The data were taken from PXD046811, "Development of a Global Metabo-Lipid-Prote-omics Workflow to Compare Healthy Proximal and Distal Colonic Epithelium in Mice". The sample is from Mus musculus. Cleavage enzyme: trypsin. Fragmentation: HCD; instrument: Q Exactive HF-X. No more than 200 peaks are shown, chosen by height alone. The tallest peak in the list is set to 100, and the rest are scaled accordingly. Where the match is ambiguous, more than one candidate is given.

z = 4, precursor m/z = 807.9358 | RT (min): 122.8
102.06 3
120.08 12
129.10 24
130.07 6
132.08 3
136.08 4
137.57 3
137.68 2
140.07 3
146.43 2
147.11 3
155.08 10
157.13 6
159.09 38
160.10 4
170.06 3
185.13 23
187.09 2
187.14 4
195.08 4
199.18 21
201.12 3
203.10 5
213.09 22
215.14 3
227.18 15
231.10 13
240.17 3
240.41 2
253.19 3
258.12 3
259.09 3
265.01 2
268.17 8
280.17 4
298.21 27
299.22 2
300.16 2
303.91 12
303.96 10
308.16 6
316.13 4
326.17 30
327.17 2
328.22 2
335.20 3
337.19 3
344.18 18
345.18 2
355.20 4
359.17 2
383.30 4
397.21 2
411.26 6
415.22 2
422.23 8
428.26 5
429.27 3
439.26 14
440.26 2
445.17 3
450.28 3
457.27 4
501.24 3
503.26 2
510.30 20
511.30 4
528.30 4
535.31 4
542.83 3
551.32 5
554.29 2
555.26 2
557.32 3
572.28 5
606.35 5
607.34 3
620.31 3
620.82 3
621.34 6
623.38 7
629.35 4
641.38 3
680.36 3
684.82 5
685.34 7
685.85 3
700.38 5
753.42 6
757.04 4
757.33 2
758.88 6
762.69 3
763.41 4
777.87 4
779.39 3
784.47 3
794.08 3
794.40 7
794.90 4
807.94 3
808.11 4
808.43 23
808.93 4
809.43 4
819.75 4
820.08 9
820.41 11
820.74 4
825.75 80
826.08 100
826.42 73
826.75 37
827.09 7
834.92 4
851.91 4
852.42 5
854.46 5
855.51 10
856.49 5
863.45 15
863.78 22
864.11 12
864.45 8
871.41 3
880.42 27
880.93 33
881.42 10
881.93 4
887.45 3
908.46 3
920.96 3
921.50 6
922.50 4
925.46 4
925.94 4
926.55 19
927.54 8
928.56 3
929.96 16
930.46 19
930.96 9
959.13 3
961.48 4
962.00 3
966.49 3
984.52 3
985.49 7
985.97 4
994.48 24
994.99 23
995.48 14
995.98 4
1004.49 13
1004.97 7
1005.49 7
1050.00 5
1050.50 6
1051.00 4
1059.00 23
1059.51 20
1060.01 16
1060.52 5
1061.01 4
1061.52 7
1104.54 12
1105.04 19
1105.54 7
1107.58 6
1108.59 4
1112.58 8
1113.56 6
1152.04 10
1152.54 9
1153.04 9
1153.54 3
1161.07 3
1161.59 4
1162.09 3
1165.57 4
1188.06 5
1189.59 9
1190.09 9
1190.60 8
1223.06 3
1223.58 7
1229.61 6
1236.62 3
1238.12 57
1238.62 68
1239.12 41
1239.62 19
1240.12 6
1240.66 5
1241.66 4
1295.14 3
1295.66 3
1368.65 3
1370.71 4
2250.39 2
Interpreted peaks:
  102.06 a1
  120.08 immonium F
  129.10 y1-H2O
  130.07 y2-NH3²⁺
  136.08 immonium Y
  147.11 y1
  155.08 internal PG
  157.13 internal LA-CO
  159.09 immonium W
  160.10 immonium W iso1
  185.13 internal LA
  187.14 internal TL-CO
  201.12 internal LS
  203.10 a2
  213.09 b2-H2O
  215.14 internal TL
  231.10 b2
  268.17 internal LPG
  298.21 internal LLA
  299.22 internal LLA iso1
  316.13 internal EW
  326.17 b3-H2O
  327.17 b3-H2O iso1
  328.22 internal TLL
  344.18 b3
  345.18 b3 iso1
  355.20 internal PGLS
  429.27 a4
  439.26 b4-H2O
  440.26 b4-H2O iso1
  457.27 b4
  510.30 b5-H2O
  511.30 b5-H2O iso1
  528.30 b5
  551.32 y4
  554.29 y8²⁺
  623.38 b6-H2O
  641.38 b6
  680.36 y5
  825.75 y21³⁺
  826.08 y21³⁺ iso1
  826.42 y21³⁺ iso2
  826.75 y21³⁺ iso3
  863.45 y22³⁺
  863.78 y22³⁺ iso1
  864.11 y22³⁺ iso2
  921.50 y7
  922.50 y7 iso1
  925.46 y14²⁺
  1004.49 y16²⁺
  1104.54 y18²⁺
  1105.04 y18²⁺ iso1
  1105.54 y18²⁺ iso2
  1107.58 y8
  1161.07 y19²⁺
  1189.59 y20²⁺
  1190.09 y20²⁺ iso1
  1190.60 y20²⁺ iso2
  1229.61 y21-NH3²⁺
  1236.62 y9
  1238.12 y21²⁺
  1238.62 y21²⁺ iso1
  1239.12 y21²⁺ iso2
  1239.62 y21²⁺ iso3
Candidate peptides: {"ETLLALLPGLSISAHQNYAEWLQEFKEK": "90%"}
Elemental formula: C149H230N36O44
Monoisotopic mass: 3227.6867 Da
Precursor error: +8.5 ppm
Intensity explained: 54%
Bond coverage: 17 of 27
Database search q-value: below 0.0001
Source protein: Ribosome-binding protein 1 (Rrbp1, Q99PL5)
Location: 1265-1292
Species: Mus musculus
Neutral mass: 3227.714 Da
Residues the ladder does not order: E1-T2, S11-I12, S13-A14, H15-A19, L22-Q23, F25-E27
Likely co-fragmented peptide: ILKPNFAAAWEEVGDAFEKEETFALSSTK, charge 4, m/z 807.90; its peaks: b2 227.18, y3 335.20, y4 422.23, y5 535.31, y6 606.35, b7 784.47, y8 854.46, b8 855.51, b9 926.55, b12 1370.71